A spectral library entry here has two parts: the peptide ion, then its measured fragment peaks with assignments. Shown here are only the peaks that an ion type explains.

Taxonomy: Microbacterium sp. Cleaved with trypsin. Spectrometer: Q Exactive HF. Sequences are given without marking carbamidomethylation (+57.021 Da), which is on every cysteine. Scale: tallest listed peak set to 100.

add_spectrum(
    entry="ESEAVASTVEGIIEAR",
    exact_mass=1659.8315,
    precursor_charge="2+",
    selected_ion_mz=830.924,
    peak_list=[(175.118, 16, "y1"), (201.087, 18, "int(EA)"), (246.156, 16, "y2"), (328.114, 16, "b3-H2O"), (399.151, 18, "b4-H2O"), (658.370, 15, "y13++"), (787.429, 17, "y7"), (987.559, 13, "y9"), (1074.580, 44, "y10"), (1145.620, 100, "y11"), (1244.677, 18, "y12")]
)
Posterior probability: 0.99

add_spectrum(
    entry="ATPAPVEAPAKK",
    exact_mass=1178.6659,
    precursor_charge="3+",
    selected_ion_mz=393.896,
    peak_list=[(84.081, 8, "imm. K-NH3"), (102.055, 20, "imm. E"), (129.103, 39, "y1-H2O"), (130.086, 8, "y1-NH3"), (141.102, 87, "int(PA-CO)"), (145.097, 100, "a2"), (147.113, 22, "y1"), (169.098, 57, "int(PA)"), (169.134, 56, "int(PV-CO)"), (173.092, 64, "b2"), (197.129, 38, "int(PV)"), (200.139, 5, "int(AK)"), (222.153, 7, "y4++"), (275.207, 7, "y2"), (297.192, 23, "int(PAK)"), (326.171, 18, "int(PVE)"), (365.217, 16, "int(PAPV)"), (397.208, 7, "int(APVE)"), (420.255, 54, "y8++"), (443.299, 62, "y4"), (455.769, 6, "y9++"), (494.262, 19, "int(PAPVE)"), (514.336, 31, "y5"), (643.376, 38, "y6"), (742.447, 23, "y7"), (839.501, 52, "y8")]
)
Posterior probability: 0.99

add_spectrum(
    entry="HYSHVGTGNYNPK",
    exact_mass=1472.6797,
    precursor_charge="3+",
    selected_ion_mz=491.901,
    peak_list=[(110.072, 100, "imm. H"), (129.103, 23, "y1-H2O"), (136.076, 30, "imm. Y"), (147.113, 24, "y1"), (157.097, 5, "int(VG)"), (225.098, 4, "int(SH)"), (226.155, 19, "y2-H2O"), (244.166, 64, "y2"), (263.113, 16, "b4++"), (273.134, 14, "a2"), (301.129, 37, "b2"), (358.208, 13, "y3"), (370.150, 6, "b3-H2O"), (388.160, 17, "b3"), (477.219, 6, "b9++"), (497.227, 21, "a4"), (507.210, 23, "b4-H2O"), (525.221, 56, "b4"), (607.253, 4, "b11-NH3++"), (624.291, 5, "b5"), (692.329, 19, "y6"), (793.382, 13, "y7"), (832.388, 6, "y8-H2O"), (850.407, 49, "y8"), (949.471, 6, "y9"), (953.426, 6, "b9")]
)
Posterior probability: 0.99